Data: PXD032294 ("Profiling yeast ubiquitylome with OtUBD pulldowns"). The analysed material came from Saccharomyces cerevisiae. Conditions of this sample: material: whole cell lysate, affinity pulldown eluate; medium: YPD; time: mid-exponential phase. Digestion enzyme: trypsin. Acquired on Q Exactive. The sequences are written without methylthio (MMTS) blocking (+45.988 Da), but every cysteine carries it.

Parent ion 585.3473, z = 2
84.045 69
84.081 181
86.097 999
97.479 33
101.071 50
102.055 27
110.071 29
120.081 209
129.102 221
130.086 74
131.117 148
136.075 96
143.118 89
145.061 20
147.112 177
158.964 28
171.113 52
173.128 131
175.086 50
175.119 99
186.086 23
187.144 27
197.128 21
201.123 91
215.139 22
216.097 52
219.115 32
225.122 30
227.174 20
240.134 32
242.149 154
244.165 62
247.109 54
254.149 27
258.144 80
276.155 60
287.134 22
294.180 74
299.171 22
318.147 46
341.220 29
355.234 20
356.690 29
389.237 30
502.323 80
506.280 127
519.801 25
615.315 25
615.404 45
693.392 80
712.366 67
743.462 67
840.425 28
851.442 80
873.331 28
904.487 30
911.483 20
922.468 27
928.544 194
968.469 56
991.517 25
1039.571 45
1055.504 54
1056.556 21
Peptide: IQGQGAILIEK
P(correct): 99%
Modified residues: none; Monoisotopic mass: 1168.6816 Da; Precursor mass error: -1.3 ppm; Intensity explained: 54%; Bond coverage: 8 of 10; Protein: dTTP/UTP pyrophosphatase (YOR111W, Q99210); Protein positions: 195-205; Species: Saccharomyces cerevisiae; Stretches of unproven order: I1-Q2, G5-A6
Assigned peaks:
y1: 147.11
y2: 276.16
y3: 389.24
y4: 502.32
y5: 615.40
y7: 743.46
y9: 928.54
b2: 242.15
b3: 299.17
y1-18: 129.10
y1-17: 130.09
y2-18: 258.14
y10-17: 1039.57
y10-18^2+: 519.80
b2-17: 225.12
int. QG: 186.09
int. IL: 227.17
int. GAIL: 355.23
imm. E-18: 84.05
imm. K-17: 84.08
imm. L/I: 86.10
imm. Q: 101.07
imm. E: 102.06